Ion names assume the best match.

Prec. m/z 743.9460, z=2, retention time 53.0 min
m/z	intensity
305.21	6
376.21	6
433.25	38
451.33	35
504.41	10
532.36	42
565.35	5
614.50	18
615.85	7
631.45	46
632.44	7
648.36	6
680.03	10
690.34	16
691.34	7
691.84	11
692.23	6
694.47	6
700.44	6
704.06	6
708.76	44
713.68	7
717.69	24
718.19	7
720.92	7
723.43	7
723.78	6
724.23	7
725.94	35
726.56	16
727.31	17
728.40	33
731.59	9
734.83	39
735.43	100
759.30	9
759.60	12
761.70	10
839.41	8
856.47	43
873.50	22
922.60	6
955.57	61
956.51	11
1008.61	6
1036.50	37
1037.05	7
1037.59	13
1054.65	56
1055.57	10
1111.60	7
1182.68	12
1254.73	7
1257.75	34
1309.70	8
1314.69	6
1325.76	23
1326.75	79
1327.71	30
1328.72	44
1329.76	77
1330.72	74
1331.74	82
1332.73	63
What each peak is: 433.25 [b1], 451.33 [y1], 504.41 [a2], 532.36 [b2], 614.50 [y2 or b3-NH3], 631.45 [b3], 632.44 [b3 isotope], 728.40 [y3], 735.43 [precursor-H2O^2], 759.60 [b4], 839.41 [y4-NH3], 856.47 [y4], 873.50 [b5], 955.57 [y5], 956.51 [y5 isotope], 1008.61 [a6], 1036.50 [b6], 1054.65 [y6], 1055.57 [y6 isotope]
Best match: [TMTpro]-QVVQNYK[TMTpro]
ID confidence: 0.99
Close rivals: none in contention
Mods: a TMTpro tag on the N-terminus and a TMTpro tag on K7; Elemental formula: C55[13C]14H113N13[15N]4O18; Calculated mass: 1485.8801 Da; Explained intensity: 39%; Bond coverage: 6 of 6; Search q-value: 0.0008; Taxon: Streptomyces formicae; Observed mass: 1485.877 Da; Residues the ladder does not order: none

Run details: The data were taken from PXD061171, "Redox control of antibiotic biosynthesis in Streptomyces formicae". Organism(s): Streptomyces formicae. enzyme=trypsin. Spectra were acquired by CID fragmentation; the instrument was Orbitrap Eclipse. Fragment m/z values are accurate only to about 0.5.